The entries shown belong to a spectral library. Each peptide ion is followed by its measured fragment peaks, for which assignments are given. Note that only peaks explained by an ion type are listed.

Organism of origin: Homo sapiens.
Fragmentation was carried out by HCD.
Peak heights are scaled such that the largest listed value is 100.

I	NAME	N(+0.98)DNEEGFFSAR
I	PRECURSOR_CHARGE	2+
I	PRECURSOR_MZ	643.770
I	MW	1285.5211
[102.056, 9] E immonium|[120.081, 30] F immonium|[175.119, 29] y1|[203.066, 7] a2|
[216.098, 8] int NE-CO|[226.083, 8] int NE-H2O|[231.062, 24] b2|[244.093, 14] int NE|
[246.156, 7] y2|[333.188, 23] y3|[345.105, 17] b3|[457.120, 7] b4-NH3|
[474.149, 10] b4|[480.258, 37] y4|[627.327, 18] y5|[684.348, 100] y6|
[795.378, 9] y7-H2O|[813.391, 69] y7|[924.421, 7] y8-H2O|[942.433, 25] y8|
[1039.448, 5] y9-NH3|[1056.477, 10] y9
Est. probability: 99%

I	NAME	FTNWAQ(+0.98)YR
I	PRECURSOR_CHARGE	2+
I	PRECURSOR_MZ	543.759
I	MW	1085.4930
[120.082, 100] F immonium|[136.076, 5] Y immonium|[158.093, 6] y1-NH3|[159.092, 10] W immonium|
[175.120, 19] y1|[216.099, 6] int TN|[221.130, 48] a2|[231.114, 14] b2-H2O|
[249.125, 18] b2|[273.136, 12] int NW-CO|[293.114, 3] int Q(+0.98)Y|[301.130, 8] int NW|
[321.157, 7] y2-NH3|[338.184, 43] y2|[345.157, 11] b3-H2O|[354.162, 3] y5-NH3 2+|
[363.169, 7] b3|[372.166, 4] int NWA|[402.178, 3] int TNW|[411.186, 4] y6-NH3 2+|
[461.711, 3] y7-NH3 2+|[467.228, 21] y3|[535.243, 8] p-NH3 2+|[538.265, 64] y4|
[707.318, 4] y5-NH3|[724.345, 60] y5|[821.363, 18] y6-NH3|[838.389, 99] y6|
[921.429, 4] y7-H2O|[922.414, 9] y7-NH3|[939.438, 33] y7
Est. probability: 99%